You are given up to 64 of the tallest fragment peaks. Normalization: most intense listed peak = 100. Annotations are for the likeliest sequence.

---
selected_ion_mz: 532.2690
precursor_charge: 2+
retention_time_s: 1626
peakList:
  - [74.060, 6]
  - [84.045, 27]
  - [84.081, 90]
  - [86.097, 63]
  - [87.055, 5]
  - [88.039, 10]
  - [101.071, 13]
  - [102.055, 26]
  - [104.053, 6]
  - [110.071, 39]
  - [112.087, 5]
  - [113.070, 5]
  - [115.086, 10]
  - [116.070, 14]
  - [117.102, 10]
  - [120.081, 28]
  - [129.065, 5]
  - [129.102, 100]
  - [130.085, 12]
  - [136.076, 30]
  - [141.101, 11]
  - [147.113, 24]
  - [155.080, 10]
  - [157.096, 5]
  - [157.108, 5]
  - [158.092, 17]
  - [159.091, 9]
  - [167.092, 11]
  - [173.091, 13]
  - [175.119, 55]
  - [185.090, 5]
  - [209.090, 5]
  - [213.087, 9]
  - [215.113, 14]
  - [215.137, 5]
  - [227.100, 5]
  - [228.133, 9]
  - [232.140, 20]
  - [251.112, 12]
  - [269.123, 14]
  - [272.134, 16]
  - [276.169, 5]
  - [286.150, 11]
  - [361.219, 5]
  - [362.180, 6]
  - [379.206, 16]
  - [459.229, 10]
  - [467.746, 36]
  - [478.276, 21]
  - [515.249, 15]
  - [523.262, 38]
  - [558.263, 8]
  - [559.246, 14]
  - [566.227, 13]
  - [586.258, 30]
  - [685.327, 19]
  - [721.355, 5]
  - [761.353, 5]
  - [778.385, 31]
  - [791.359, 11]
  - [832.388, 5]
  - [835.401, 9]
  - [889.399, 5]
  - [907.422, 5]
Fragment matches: y1+ +R at 175.119 | y2+ +G at 232.140 | y3+ +F at 379.206 | y4+ +V at 478.276 | y6+ +NE at 721.355 | y7+ +G at 778.385 | y8++ +R at 467.746 | b2+ +ER at 286.150 | b5+ +GNE at 586.258 | b6+ +V at 685.327 | b7+ +F at 832.388 | b8+ +G at 889.399 | y1-H2O+ at 157.108 | y1-NH3+ at 158.092 | y2-NH3+ at 215.113 | y3-NH3+ at 362.180 | y7-NH3+ at 761.353 | y8-NH3++ at 459.229 | b2-NH3+ at 269.123 | a1+ at 102.055 | a5+ at 558.263 | parent-H2O++ at 523.262 | imm E-H2O at 84.045 | imm N at 87.055 | imm R-NH3 at 112.087 | imm F at 120.081
Candidate: ERGNEVFGR
ID confidence: 99%
Runners-up: none in contention
Mods: none
Formula: C44H70N16O15
Precursor error: +2.6 ppm
Backbone bonds with an ion: 7 of 8
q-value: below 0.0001
From protein: peptidylprolyl isomerase (MEDL_14787, A0A8S3QSY8)
Position in protein: 372-380
Organism: Mytilus edulis
Residues the ladder does not order: N4-E5

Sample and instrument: The analysed material came from Mytilus edulis. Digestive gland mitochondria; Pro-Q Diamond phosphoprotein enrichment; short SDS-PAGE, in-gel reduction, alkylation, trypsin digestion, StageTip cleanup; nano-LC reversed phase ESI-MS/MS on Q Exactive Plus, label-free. Sample conditions: material: digestive gland mitochondria; extract: phosphoprotein enrichment; treatment: hypoxia-reoxygenation (10 min anoxia, 15 min reoxygenation). Digestion of the proteins employed trypsin.